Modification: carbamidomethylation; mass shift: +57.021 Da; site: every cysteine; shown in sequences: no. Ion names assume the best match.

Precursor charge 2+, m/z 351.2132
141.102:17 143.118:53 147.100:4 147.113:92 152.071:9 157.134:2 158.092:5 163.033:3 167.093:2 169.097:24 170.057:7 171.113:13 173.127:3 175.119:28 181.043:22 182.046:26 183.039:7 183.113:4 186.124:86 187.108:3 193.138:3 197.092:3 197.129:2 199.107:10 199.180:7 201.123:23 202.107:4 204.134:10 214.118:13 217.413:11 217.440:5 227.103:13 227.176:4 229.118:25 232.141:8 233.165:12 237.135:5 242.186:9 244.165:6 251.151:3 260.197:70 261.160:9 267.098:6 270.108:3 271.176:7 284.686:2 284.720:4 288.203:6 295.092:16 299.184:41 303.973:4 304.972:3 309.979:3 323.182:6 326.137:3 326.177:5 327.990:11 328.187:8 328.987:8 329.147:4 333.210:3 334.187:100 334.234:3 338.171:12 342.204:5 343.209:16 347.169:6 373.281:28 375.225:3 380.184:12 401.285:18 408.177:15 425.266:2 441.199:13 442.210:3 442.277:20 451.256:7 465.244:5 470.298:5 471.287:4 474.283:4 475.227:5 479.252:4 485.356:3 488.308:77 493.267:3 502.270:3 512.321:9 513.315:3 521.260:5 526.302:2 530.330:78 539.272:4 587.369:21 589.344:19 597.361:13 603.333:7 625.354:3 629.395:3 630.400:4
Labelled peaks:
  147.113 y1
  260.197 y2
  373.281 y3
  488.308 y4
  214.118 b3
  329.147 b4
  242.186 y2-H2O
  470.298 y4-H2O
  186.124 a3
  328.187 VDI internal
  342.204 DIL internal
Top candidate: GGVDILK
Confidence: 95%
Modifications: none
Chemical formula: C31H56N8O10
Monoisotopic mass: 700.4119 Da
Error: -0.1 ppm
Intensity explained: 29%
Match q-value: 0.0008
From protein: Teashirt zinc finger homeobox 1 (TSHZ1, G3MY13)
Protein's organism: Bos taurus
Precursor neutral mass: 700.412 Da
Stretches of unproven order: G1-V3

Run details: Species sampled: Bos taurus. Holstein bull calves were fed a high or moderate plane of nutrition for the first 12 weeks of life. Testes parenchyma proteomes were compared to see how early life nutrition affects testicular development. Recorded for this sample: material: testes parenchyma. Digestion was done with trypsin. Recorded with HCD fragmentation (instrument: Q Exactive).